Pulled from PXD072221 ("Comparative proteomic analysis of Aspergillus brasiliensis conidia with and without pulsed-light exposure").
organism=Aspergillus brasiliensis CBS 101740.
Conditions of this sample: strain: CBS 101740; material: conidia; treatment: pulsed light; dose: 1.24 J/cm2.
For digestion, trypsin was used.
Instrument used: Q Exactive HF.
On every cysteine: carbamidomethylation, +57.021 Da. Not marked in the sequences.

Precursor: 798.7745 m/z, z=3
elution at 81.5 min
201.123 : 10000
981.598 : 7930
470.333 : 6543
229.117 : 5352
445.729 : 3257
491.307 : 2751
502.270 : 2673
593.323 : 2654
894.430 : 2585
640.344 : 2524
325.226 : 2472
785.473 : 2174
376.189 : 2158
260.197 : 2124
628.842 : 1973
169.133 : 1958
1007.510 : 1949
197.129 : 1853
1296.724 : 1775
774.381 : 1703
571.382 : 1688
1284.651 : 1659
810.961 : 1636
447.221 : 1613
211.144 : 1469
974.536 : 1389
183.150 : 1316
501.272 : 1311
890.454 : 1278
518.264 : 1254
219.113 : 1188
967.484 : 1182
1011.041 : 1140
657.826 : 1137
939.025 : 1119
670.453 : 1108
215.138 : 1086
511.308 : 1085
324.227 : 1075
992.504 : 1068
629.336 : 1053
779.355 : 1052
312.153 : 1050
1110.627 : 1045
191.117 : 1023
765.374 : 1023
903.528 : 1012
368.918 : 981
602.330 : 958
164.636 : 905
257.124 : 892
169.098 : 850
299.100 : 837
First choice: DIFAAANAPVKWEPVDVTPILK, 0.99
Formula: C113H176N26O31; Backbone bonds with an ion: 14 of 21; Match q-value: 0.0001; Protein match: Isocitrate dehydrogenase [NAD] subunit 2, mitochondrial (ASPBRDRAFT_511333, A0A1L9UPW0); Measured neutral mass: 2393.302 Da
Ions assigned:
- internal AP, 169.098
- internal PV-CO, 169.133
- internal PI-CO, 183.150
- internal FA-CO, 191.117
- internal PV, 197.129
- a_2, 201.123
- internal PI, 211.144
- internal FA, 219.113
- b_2, 229.117
- internal AAN, 257.124
- y_2, 260.197
- internal PVD, 312.153
- internal PIL, 324.227
- b_3, 376.189
- b_4, 447.221
- y_4, 470.333
- y_9 2+, 491.307
- b_5, 518.264
- y_5, 571.382
- y_11-NH3 2+, 640.344
- y_6, 670.453
- b_8, 774.381
- y_7, 785.473
- y_14 2+, 810.961
- y_16 2+, 903.528
- y_17 2+, 939.025
- y_18 2+, 974.536
- y_9, 981.598
- y_10, 1110.627
- b_12, 1284.651
- y_11, 1296.724